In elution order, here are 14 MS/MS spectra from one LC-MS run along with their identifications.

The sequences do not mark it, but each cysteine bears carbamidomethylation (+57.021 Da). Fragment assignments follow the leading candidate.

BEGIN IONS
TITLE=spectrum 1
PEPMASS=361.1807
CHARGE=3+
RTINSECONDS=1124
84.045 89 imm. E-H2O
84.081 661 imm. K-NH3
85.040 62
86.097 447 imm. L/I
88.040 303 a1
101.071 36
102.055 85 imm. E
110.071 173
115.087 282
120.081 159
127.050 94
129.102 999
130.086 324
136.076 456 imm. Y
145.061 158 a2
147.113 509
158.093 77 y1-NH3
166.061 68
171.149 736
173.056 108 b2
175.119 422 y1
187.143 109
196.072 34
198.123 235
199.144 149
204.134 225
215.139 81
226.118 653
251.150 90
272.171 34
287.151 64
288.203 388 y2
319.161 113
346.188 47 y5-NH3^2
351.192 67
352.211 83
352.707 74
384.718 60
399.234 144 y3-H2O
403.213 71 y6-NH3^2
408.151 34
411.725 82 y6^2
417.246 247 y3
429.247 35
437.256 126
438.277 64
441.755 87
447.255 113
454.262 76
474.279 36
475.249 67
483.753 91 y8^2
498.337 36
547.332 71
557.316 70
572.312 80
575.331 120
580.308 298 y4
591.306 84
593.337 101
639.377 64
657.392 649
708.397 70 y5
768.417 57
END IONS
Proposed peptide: DGSNKYEIR (prob. 99%)
Mods: none; Calculated monoisotopic mass: 1080.5200 Da; Cleavages seen: 8 of 8; Order not shown by the fragments: none

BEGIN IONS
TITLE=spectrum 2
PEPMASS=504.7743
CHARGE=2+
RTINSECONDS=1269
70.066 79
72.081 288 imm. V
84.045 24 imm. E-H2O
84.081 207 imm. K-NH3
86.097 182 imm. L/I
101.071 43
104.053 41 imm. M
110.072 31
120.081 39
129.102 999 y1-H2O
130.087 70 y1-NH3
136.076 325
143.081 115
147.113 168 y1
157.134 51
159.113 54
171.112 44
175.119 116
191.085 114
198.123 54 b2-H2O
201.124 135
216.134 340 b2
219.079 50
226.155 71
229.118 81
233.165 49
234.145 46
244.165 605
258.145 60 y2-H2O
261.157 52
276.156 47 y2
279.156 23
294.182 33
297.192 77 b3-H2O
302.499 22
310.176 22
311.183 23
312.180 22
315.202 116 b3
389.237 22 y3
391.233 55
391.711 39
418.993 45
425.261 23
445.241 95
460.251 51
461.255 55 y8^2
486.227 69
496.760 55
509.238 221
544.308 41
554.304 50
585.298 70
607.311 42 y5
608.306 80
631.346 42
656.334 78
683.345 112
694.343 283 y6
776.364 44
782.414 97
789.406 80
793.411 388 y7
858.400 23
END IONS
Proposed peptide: SKVSSMLEK (prob. 99%)
Mods: none; Calculated monoisotopic mass: 1007.5321 Da; Cleavages seen: 7 of 8; Order not shown by the fragments: S5-M6

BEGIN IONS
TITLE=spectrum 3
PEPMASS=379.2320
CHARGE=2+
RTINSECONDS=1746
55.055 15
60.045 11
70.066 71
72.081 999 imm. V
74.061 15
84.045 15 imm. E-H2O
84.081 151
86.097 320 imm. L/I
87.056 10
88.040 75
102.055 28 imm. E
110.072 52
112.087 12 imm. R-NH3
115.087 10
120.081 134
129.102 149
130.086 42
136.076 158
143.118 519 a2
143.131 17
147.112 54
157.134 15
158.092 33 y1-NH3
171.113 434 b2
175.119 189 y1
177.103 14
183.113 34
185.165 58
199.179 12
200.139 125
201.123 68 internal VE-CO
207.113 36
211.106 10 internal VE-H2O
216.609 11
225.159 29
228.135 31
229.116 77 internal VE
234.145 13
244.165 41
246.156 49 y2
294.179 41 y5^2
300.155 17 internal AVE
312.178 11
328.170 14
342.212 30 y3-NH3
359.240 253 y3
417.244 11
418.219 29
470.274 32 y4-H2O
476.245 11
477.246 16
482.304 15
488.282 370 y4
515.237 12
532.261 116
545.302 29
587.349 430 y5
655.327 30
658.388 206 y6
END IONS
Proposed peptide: VAVEIAR (prob. 98%)
Mods: none; Calculated monoisotopic mass: 756.4494 Da; Cleavages seen: 6 of 6; Order not shown by the fragments: none

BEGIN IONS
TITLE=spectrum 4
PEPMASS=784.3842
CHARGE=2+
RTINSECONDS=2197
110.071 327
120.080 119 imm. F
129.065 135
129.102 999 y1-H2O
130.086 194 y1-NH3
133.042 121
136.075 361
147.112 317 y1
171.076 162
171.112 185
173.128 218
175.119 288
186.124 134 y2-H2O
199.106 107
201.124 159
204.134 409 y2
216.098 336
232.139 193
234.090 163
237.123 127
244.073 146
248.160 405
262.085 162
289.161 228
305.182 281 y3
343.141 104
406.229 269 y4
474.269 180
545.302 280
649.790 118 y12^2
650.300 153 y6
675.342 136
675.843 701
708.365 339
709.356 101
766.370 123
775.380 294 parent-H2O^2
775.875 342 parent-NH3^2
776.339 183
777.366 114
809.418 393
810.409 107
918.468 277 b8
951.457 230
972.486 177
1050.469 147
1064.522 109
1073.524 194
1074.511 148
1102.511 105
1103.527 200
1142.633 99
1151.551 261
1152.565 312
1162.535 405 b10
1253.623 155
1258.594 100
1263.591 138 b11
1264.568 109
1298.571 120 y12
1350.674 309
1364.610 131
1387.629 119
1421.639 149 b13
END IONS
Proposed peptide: RIGVFTEDEDTTGK (prob. 90%)
Mods: none; Calculated monoisotopic mass: 1566.7526 Da; Cleavages seen: 6 of 13; Order not shown by the fragments: R1-I2, G3-D8, E9-D10

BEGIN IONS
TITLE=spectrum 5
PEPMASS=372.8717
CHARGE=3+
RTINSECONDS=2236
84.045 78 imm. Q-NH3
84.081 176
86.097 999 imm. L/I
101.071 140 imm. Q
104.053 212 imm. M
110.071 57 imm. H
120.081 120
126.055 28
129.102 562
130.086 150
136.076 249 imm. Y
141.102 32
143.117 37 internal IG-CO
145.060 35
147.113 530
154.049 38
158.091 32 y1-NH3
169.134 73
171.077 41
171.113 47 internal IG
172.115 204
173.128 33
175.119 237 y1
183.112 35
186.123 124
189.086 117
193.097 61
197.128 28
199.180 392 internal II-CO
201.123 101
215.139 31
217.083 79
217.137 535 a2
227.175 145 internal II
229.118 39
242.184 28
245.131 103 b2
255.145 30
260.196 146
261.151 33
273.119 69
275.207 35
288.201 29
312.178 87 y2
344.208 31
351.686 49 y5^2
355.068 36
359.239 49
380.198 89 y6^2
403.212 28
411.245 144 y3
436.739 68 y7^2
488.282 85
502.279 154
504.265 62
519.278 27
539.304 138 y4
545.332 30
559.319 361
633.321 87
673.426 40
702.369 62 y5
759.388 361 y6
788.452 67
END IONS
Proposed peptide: MIIGYQVHR (prob. 99%)
Mods: none; Calculated monoisotopic mass: 1115.5910 Da; Cleavages seen: 7 of 8; Order not shown by the fragments: M1-I2

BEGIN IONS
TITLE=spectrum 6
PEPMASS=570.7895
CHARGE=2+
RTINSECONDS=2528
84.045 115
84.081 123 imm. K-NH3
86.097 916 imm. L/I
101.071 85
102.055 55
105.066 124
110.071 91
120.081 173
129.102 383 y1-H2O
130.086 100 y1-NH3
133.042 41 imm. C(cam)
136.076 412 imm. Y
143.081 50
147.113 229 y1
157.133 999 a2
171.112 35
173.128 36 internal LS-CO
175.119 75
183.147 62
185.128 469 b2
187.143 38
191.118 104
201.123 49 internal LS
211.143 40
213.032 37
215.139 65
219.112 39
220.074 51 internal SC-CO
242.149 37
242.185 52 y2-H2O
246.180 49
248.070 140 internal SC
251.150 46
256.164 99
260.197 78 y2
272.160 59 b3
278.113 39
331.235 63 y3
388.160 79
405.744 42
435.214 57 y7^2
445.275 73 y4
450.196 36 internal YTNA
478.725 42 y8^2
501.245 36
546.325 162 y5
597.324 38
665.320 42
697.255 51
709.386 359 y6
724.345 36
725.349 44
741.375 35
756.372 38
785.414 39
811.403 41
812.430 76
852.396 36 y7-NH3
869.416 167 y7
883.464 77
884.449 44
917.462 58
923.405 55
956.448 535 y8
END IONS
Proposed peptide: ALSCYTNALK (prob. 99%)
Mods: only the fixed ones; Calculated monoisotopic mass: 1139.5645 Da; Cleavages seen: 8 of 9; Order not shown by the fragments: A1-L2

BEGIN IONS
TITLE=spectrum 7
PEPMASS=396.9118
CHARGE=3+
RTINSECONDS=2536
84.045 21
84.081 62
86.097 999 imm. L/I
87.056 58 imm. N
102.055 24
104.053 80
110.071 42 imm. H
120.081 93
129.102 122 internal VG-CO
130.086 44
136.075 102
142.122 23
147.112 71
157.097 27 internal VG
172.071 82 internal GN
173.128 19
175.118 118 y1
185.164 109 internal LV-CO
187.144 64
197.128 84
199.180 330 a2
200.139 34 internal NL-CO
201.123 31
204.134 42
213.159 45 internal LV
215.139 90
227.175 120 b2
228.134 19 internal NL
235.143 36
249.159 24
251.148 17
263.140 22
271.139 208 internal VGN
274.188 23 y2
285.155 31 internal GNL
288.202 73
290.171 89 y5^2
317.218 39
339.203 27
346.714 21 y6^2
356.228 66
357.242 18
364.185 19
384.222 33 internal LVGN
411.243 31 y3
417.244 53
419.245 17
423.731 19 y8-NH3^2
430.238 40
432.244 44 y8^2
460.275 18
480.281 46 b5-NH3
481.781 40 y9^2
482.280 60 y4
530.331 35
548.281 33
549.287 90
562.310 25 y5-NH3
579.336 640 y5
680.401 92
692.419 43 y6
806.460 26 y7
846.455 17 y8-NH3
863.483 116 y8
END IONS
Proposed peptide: ILVGNLPAHVR (prob. 99%)
Mods: none; Calculated monoisotopic mass: 1187.7139 Da; Cleavages seen: 9 of 10; Order not shown by the fragments: none

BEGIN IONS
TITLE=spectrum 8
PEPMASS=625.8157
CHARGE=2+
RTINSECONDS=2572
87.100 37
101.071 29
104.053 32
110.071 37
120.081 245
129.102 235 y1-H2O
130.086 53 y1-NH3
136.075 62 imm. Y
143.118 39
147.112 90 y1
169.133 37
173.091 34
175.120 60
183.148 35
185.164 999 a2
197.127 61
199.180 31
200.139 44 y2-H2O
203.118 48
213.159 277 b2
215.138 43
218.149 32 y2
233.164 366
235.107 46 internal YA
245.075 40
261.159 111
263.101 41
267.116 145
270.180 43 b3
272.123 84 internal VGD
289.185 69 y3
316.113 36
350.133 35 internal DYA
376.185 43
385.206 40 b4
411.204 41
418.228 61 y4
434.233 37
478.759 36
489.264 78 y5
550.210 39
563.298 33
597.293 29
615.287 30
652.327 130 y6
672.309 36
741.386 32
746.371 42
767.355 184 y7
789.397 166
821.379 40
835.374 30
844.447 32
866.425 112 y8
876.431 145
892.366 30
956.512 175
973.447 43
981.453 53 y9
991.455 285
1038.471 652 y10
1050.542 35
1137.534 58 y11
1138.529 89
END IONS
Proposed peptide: LVGDVDYAEAAK (prob. 99%)
Mods: none; Calculated monoisotopic mass: 1249.6190 Da; Cleavages seen: 11 of 11; Order not shown by the fragments: none
Likely co-fragmented peptide: LFDSPETESVK, 2+, precursor 626.31. Ions: b2 261.159, b3 376.185, y5 563.298, y7 789.397, y8 876.431, y9 991.455, y10 1138.529

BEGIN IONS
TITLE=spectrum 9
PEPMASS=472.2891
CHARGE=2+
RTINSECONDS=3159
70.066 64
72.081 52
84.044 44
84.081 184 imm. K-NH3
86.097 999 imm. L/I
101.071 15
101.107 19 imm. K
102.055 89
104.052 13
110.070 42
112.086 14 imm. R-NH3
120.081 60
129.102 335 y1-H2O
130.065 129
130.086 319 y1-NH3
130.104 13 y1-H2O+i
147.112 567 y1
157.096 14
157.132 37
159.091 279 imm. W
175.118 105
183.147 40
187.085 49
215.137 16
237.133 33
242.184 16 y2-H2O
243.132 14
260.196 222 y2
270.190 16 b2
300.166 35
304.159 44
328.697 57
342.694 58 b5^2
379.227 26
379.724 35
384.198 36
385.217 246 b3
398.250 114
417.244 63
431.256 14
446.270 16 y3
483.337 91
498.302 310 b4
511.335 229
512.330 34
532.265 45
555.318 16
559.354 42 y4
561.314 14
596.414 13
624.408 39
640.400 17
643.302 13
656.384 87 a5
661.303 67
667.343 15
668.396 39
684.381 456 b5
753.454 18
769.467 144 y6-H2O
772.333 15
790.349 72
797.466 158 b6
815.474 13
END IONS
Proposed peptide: RLDIWLK (prob. 99%)
Mods: none; Calculated monoisotopic mass: 942.5651 Da; Cleavages seen: 5 of 6; Order not shown by the fragments: R1-L2

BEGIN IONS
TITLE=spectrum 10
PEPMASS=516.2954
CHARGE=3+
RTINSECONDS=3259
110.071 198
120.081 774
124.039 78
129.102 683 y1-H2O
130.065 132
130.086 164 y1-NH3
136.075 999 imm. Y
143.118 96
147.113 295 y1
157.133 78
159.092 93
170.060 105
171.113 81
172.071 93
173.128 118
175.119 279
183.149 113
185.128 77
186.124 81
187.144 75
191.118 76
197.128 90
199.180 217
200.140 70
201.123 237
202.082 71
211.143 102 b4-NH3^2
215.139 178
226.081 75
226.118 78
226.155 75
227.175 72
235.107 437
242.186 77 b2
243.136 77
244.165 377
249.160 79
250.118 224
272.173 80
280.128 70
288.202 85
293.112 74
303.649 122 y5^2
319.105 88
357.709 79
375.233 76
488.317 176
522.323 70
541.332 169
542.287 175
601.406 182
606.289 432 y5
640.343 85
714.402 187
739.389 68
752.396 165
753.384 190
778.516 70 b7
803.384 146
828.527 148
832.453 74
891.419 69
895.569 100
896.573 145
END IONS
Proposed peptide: LKVPILNYPQSM[Oxidation]K (prob. 90%)
Mods: oxidation on M12; Calculated monoisotopic mass: 1545.8589 Da; Cleavages seen: 4 of 12; Order not shown by the fragments: L1-K2, V3-N7, P9-M12

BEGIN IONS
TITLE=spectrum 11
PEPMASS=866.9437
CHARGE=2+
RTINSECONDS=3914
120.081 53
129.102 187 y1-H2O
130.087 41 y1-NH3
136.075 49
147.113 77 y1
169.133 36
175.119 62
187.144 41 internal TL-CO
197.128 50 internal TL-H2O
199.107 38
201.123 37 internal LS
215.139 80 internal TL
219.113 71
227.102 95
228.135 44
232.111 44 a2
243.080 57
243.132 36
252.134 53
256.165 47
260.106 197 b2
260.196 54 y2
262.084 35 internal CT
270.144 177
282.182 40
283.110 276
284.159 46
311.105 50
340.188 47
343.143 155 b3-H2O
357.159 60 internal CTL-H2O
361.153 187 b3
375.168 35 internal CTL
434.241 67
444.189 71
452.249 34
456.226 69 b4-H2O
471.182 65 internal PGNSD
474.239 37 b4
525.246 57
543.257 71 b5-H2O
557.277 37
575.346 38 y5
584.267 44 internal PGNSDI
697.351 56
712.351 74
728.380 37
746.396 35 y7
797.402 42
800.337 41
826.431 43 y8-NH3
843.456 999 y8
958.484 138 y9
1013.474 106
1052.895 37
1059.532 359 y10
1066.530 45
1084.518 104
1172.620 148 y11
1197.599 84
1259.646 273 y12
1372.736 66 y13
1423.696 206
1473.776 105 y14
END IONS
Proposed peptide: VCTLSITDPGNSDIIK (prob. 99%)
Mods: only the fixed ones; Calculated monoisotopic mass: 1731.8713 Da; Cleavages seen: 11 of 15; Order not shown by the fragments: V1-C2, G10-N11, S12-I14

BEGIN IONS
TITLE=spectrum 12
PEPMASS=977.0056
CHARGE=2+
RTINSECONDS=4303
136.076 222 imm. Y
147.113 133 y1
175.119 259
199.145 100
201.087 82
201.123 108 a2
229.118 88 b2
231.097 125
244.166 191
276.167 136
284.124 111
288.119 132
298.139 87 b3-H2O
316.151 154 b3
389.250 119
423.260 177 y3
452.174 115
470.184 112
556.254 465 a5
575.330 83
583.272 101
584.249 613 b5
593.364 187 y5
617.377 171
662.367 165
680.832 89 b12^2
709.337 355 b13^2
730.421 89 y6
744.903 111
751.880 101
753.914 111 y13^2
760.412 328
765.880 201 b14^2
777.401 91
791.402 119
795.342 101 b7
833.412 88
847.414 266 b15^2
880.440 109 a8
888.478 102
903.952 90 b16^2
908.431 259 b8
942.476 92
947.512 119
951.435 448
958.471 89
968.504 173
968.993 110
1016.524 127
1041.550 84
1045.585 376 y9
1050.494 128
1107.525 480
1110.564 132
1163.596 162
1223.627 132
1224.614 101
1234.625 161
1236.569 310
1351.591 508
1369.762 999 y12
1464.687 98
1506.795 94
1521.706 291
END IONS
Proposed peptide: DLSMHPNIPAFHGIYLK (prob. 99%)
Mods: none; Calculated monoisotopic mass: 1951.9978 Da; Cleavages seen: 12 of 16; Order not shown by the fragments: D1-L2, P6-N7, P9-F11

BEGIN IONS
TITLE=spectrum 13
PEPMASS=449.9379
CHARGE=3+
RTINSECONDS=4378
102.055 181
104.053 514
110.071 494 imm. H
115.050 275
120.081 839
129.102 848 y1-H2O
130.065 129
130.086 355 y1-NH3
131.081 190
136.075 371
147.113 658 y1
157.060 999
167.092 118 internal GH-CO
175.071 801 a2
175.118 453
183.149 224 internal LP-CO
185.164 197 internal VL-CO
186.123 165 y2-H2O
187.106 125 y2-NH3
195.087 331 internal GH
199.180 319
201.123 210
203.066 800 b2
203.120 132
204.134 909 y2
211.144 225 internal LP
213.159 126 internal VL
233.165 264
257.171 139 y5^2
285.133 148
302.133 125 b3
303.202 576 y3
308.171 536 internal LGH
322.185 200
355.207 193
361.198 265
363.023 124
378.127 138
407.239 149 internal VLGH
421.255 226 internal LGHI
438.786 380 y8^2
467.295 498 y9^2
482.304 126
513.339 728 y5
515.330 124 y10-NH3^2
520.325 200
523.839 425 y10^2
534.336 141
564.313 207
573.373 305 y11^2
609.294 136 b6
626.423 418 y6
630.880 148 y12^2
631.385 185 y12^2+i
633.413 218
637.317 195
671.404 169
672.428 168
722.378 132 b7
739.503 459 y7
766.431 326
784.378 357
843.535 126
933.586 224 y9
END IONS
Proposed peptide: SDVLGHILPIVGK (prob. 99%)
Mods: none; Calculated monoisotopic mass: 1346.7922 Da; Cleavages seen: 11 of 12; Order not shown by the fragments: P9-I10

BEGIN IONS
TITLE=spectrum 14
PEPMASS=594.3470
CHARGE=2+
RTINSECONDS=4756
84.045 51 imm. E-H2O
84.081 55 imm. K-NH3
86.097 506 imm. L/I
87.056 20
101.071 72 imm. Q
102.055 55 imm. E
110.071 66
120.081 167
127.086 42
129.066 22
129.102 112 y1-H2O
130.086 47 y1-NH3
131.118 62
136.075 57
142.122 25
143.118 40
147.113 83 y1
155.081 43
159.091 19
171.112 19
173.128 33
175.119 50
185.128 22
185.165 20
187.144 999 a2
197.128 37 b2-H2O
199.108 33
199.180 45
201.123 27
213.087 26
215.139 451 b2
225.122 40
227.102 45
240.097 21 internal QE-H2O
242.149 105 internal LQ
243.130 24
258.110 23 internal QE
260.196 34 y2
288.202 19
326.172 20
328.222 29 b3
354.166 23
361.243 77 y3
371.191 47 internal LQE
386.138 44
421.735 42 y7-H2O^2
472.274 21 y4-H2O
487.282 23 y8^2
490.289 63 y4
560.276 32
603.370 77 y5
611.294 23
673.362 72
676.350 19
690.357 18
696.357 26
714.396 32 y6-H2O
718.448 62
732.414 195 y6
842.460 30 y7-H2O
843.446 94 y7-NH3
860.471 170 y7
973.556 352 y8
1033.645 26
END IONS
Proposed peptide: TILQEIETLK (prob. 99%)
Mods: none; Calculated monoisotopic mass: 1186.6809 Da; Cleavages seen: 8 of 9; Order not shown by the fragments: T1-I2

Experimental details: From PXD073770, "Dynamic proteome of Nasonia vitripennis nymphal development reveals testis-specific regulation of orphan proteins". Sample: Nasonia vitripennis. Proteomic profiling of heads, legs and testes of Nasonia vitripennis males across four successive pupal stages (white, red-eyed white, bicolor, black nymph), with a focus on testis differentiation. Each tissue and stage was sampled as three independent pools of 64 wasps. The sample was digested using trypsin. Mass spectrometer: Q Exactive HF.